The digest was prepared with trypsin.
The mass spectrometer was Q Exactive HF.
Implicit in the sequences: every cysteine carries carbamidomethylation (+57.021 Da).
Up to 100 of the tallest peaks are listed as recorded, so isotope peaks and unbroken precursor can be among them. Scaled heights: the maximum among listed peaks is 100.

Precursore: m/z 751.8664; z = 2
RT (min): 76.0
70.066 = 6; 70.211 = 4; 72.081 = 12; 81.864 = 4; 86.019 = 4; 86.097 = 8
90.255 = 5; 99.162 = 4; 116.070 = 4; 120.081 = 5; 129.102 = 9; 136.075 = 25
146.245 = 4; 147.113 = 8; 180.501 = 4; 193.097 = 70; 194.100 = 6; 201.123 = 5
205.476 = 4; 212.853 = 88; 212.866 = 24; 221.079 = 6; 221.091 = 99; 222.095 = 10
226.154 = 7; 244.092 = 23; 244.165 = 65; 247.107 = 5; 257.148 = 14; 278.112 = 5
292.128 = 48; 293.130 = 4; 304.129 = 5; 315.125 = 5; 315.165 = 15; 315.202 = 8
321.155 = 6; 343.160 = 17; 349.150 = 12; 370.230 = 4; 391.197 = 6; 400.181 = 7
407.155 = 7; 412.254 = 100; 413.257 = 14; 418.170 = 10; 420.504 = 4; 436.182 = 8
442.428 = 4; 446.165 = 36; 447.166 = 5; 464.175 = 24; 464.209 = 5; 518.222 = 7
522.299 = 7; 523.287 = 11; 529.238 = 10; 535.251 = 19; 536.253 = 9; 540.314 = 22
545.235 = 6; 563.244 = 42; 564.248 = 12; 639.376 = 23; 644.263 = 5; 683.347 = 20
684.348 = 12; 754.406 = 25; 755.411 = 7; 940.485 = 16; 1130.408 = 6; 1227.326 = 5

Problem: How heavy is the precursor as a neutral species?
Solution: Computed: 1501.718 Da. Method: (m/z − 1.00728) × 2.

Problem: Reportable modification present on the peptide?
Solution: No, nothing to report.

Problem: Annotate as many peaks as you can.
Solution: y1 (147.113), y2 (244.165), y3 (315.202), y4 (412.254), y5 (540.314), y6 (639.376), y7 (754.406), y8 (940.485), b2 (221.091), b3 (292.128), b4 (349.150), b5 (464.175), b6 (563.244), y1-H2O (129.102), y2-H2O (226.154), y5-NH3 (523.287), b5-H2O (446.165), b6-H2O (545.235), a2 (193.097), a4 (321.155), a5 (436.182), a6 (535.251), int(AGD) (244.092), int(DVQ) (343.160), int(YAGD) (407.155), int(WDVQ) (529.238), imm P (70.066), imm V (72.081), imm Y (136.075), a2 isotope (194.100), b2 isotope (222.095), b3 isotope (293.130), y4 isotope (413.257), b5-H2O isotope (447.166), a6 isotope (536.253), b6 isotope (564.248), y7 isotope (755.411)

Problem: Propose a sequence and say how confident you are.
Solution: GYAGDVWDVQPAPK (confidence 99%)

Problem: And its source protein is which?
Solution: Formate dehydrogenase (CNAG_06672, J9VNC5), residues 277 to 290.

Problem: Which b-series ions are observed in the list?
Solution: b2, b3, b4, b5 and b6.